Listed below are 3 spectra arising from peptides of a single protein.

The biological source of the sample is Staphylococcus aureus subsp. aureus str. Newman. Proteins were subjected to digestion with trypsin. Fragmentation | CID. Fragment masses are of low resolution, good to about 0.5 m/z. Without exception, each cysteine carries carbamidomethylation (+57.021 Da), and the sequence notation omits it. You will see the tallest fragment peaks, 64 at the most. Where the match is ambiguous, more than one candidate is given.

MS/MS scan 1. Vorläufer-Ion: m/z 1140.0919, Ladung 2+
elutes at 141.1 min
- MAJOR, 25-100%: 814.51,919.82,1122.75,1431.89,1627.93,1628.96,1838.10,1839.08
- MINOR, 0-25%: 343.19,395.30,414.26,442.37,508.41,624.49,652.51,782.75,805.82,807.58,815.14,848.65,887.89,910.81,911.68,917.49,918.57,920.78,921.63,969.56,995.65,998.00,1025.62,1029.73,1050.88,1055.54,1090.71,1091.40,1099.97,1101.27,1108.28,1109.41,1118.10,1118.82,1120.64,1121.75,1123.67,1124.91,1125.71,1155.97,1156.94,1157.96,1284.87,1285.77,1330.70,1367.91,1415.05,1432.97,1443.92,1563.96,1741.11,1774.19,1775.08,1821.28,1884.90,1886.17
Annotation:
y16: 1838.10
y16++: 919.82
y16 M+1: 1839.08
y14: 1627.93
y14 M+1: 1628.96
y12: 1431.89
y14++: 814.51
y10: 1121.75
y11: 1284.87
y18++: 998.00
y12 M+1: 1432.97
a4: 414.26
y11 M+1: 1285.77
y16-H2O++: 910.81
b6: 652.51
y9: 1050.88
y8: 921.63
y3: 395.30
b8: 848.65
b4: 442.37
y7: 807.58
y4: 508.41
a6: 624.49
b3: 343.19
y15: 1741.11
y19++: 1090.71
b9: 995.65
Call: VWGVPLPVFYAENGEIIM(ox)TK (prob. 99%)

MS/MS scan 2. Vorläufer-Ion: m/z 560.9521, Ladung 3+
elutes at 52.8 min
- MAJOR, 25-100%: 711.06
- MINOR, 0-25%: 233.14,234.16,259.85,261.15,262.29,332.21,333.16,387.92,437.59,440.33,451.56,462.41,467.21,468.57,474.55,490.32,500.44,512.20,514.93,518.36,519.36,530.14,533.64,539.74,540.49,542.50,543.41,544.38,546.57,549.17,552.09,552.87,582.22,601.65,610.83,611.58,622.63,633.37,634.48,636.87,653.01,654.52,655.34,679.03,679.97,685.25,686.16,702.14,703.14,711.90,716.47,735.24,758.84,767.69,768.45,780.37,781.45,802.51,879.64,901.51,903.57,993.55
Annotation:
y13++: 711.06
y12++: 654.52
a2: 233.14
y13-H2O++: 702.14
y14++ or b14++: 767.69
b2: 261.15
y13+++: 474.55
y5: 518.36
y6: 633.37
y10++: 542.50
y8++: 440.33
y5 M+1: 519.36
y6 M+1: 634.48
Call: FLLSHGFVM(ox)DGEGKK (prob. 99%)

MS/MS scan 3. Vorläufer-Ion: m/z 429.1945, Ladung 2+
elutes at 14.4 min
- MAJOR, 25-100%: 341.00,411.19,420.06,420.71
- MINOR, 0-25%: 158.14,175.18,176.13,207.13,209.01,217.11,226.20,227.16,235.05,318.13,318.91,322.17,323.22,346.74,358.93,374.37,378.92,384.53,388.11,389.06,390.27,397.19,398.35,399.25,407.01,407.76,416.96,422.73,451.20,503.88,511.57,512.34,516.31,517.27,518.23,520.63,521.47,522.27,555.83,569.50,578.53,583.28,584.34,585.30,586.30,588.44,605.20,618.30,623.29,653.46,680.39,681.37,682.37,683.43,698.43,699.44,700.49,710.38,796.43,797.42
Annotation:
parent-H2O++: 420.06
y2: 322.17
y5: 623.29
y4: 522.27
y5-H2O: 605.20
y1: 175.18
b2: 235.05
y3: 451.20
a2: 207.13
y6: 710.38
b2-H2O: 217.11
y1-NH3: 158.14
b3-H2O: 318.13
Call: M(ox)STAEFR (prob. 99%)

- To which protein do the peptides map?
  Isoleucine--tRNA ligase (ileS, A6QG93).

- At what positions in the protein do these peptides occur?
  MSTAEFR (115-121), VWGVPLPVFYAENGEIIMTK (458-477), FLLSHGFVMDGEGKK (581-595).

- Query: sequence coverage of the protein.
  They account for 42 of the protein's 917 residues (5%).